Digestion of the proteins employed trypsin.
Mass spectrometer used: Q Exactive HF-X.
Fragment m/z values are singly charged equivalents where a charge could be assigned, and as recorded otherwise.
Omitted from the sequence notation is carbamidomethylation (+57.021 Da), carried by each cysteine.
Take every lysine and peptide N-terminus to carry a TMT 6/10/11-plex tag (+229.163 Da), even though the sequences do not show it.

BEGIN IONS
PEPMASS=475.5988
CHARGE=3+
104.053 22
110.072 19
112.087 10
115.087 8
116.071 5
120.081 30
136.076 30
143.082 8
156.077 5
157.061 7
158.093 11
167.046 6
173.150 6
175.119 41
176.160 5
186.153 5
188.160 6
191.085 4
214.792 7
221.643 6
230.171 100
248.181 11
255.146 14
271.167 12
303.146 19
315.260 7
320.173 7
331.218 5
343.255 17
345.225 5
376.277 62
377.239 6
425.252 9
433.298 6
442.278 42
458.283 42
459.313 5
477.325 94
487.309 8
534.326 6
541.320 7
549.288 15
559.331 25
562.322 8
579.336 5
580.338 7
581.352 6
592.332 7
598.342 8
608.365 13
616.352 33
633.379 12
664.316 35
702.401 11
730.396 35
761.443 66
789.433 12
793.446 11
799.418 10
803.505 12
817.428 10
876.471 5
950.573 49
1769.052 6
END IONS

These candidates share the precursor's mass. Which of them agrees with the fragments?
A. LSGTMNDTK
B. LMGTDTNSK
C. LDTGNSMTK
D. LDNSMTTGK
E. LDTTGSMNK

Answer: C
Series b and y, matched ions: 4 for A, 2 for B, 9 for C, 4 for D and 4 for E.

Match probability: 99%
Peak assignments: immonium M at 104.053; whole tag at 230.171; a1 at 315.260; b1 at 343.255; y1 at 376.277; b2 at 458.283; y2-H2O at 459.313; y2 at 477.325; b3-H2O at 541.320; b3 at 559.331; b4-H2O at 598.342; y3 at 608.365; b4 at 616.352; a5 at 702.401; b5 at 730.396; a6 at 789.433; b6-H2O at 799.418; b6 at 817.428